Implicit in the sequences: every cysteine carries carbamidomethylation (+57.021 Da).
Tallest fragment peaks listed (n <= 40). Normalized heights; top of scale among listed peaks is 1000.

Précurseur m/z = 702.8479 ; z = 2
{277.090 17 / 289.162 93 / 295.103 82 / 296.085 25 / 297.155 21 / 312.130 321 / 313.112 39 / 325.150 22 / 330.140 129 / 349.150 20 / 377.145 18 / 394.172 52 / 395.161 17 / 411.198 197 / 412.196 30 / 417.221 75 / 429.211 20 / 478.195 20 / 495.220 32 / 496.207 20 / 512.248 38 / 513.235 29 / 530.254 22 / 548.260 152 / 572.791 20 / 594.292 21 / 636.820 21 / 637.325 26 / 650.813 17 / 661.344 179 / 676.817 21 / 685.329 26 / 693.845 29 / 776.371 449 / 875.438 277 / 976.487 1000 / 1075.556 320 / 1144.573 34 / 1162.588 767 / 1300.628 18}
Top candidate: NQSVTVDIMQGGR
Estimated probability: 99%
Mods: none
Chemical formula: C56H97N19O21S
Precursor error: -1.0 ppm
Explained intensity: 90%
Bonds covered: 9 of 12
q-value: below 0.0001
Neutral mass: 1403.681 Da
Order not fixed by the main ion series: N1-Q2, G11-R13
Marked peaks:
{277.090 17 [unknown] / 289.162 93 [y3] / 295.103 82 [unknown] / 296.085 25 [unknown] / 297.155 21 [unknown] / 312.130 321 [b3-H2O] / 313.112 39 [b3-NH3] / 325.150 22 [unknown] / 330.140 129 [b3] / 349.150 20 [unknown] / 377.145 18 [unknown] / 394.172 52 [unknown] / 395.161 17 [unknown] / 411.198 197 [b4-H2O] / 412.196 30 [unknown] / 417.221 75 [y4] / 429.211 20 [b4] / 478.195 20 [unknown] / 495.220 32 [unknown] / 496.207 20 [unknown] / 512.248 38 [b5-H2O] / 513.235 29 [b5-NH3] / 530.254 22 [b5] / 548.260 152 [y5] / 572.791 20 [y11-H2O²⁺] / 594.292 21 [unknown] / 636.820 21 [y12-H2O²⁺] / 637.325 26 [y12-H2O²⁺ iso1] / 650.813 17 [unknown] / 661.344 179 [y6] / 676.817 21 [unknown] / 685.329 26 [unknown] / 693.845 29 [p-H2O²⁺] / 776.371 449 [y7] / 875.438 277 [y8] / 976.487 1000 [y9] / 1075.556 320 [y10] / 1144.573 34 [y11-H2O] / 1162.588 767 [y11] / 1300.628 18 [unknown]}

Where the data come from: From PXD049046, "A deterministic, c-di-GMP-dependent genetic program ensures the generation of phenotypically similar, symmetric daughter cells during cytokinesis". Material from Myxococcus xanthus was analysed. Recorded for this sample: material: cells; treatment: biotin 100 µM and cephalexin 35 µg/ml; time: 4 h; medium: 1% CTT liquid medium; extract: streptavidin enrichment of biotinylated proteins, on-bead tryptic digest. Proteins were subjected to digestion with trypsin. Spectra from Orbitrap Exploris 480, fragmentation method HCD.